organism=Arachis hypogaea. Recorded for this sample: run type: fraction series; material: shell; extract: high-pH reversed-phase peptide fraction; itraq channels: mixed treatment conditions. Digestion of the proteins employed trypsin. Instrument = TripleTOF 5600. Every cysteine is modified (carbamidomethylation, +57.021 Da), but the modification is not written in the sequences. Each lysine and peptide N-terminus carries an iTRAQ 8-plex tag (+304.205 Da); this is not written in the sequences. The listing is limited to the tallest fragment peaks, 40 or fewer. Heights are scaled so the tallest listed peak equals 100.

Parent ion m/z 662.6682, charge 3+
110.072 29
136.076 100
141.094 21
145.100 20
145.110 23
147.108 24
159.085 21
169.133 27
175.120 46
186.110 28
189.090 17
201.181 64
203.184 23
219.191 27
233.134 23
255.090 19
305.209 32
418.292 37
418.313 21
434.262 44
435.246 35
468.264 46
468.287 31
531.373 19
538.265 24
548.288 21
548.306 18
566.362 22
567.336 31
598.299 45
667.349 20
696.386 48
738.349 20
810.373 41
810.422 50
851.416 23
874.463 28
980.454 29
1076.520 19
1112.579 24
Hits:
  ENFDPVEIAEAYER [75%]
Measured neutral mass: 1984.983 Da
Peaks accounted for: 136.076: imm. Y | 175.120: y1 | 434.262: b1 | 538.265: y4 | 548.306: b2 | 738.349: y6 | 851.416: y7 | 980.454: y8